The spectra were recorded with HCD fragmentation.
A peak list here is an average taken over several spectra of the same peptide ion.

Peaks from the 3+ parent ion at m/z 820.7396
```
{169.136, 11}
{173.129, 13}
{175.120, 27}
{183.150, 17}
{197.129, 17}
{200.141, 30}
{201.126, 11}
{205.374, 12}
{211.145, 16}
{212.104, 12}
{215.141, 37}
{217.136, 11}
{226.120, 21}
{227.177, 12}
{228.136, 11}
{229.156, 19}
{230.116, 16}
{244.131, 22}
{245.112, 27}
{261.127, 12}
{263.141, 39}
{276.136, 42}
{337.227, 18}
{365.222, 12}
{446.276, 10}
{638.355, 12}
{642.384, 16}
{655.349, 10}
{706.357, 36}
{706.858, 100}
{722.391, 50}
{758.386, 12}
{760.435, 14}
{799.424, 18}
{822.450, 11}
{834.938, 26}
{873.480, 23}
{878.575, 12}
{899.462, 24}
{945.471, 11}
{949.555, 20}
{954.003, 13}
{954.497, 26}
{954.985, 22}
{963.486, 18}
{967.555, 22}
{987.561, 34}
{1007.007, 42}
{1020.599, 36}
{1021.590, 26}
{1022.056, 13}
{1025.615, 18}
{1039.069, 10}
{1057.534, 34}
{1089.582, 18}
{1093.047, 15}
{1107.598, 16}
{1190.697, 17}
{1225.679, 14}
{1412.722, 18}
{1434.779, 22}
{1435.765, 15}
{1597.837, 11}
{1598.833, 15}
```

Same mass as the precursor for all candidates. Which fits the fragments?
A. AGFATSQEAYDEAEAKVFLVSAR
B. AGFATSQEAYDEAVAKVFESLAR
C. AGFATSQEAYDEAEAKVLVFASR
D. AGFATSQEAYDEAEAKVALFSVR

(B)

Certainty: 0.99
Fragment matches: {"722.391": "y6+", "276.136": "b3+", "1007.007": "y18++", "1020.599": "y9+", "1057.534": "y19++", "175.120": "y1+", "954.497": "y17-H2O++", "1021.590": "y9+ isotope", "834.938": "y15++", "899.462": "y16++", "954.985": "y17-NH3++", "1434.779": "y13+", "949.555": "y8+", "963.486": "y17++", "799.424": "y14++", "1190.697": "y11+", "1598.833": "y14+ isotope", "1093.047": "y20++", "1435.765": "y13+ isotope", "1597.837": "y14+", "446.276": "y4+"}